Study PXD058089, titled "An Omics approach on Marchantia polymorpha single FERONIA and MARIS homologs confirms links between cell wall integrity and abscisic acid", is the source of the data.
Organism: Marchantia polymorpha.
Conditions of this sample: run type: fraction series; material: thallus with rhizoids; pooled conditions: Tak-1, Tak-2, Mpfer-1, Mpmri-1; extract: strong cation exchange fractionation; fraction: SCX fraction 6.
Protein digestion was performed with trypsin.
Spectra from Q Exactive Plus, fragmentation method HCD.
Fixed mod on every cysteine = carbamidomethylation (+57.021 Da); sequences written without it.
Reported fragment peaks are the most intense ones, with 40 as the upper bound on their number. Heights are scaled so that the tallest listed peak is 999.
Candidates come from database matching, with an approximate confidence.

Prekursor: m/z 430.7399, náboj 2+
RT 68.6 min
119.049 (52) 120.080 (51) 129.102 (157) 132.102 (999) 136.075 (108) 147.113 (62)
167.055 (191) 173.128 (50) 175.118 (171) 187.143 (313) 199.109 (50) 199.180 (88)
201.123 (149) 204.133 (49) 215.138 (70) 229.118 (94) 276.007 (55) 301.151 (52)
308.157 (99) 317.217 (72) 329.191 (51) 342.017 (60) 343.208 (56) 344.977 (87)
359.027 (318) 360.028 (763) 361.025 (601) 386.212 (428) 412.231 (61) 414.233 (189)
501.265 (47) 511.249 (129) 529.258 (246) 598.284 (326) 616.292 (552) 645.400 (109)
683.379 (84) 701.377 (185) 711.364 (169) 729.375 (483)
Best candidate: KGDLDSLI (confidence 0.99)
PTMs: none | Formula: C37H65N9O14 | Calculated monoisotopic mass: 859.4651 Da | Matched intensity: 47% | Order not fixed by the main ion series: K1-D3
Assignments:
y1 +I	132.102
b3 +KGD	301.151
b4 +L	414.233
b5 +D	529.258
b6 +S	616.292
b7 +L	729.375
b4-NH3 2+	199.109
b5-H2O	511.249
b6-H2O	598.284
b7-H2O	711.364
a5	501.265
a7	701.377
internal-SL-CO	173.128
internal-SL	201.123
internal-DL	229.118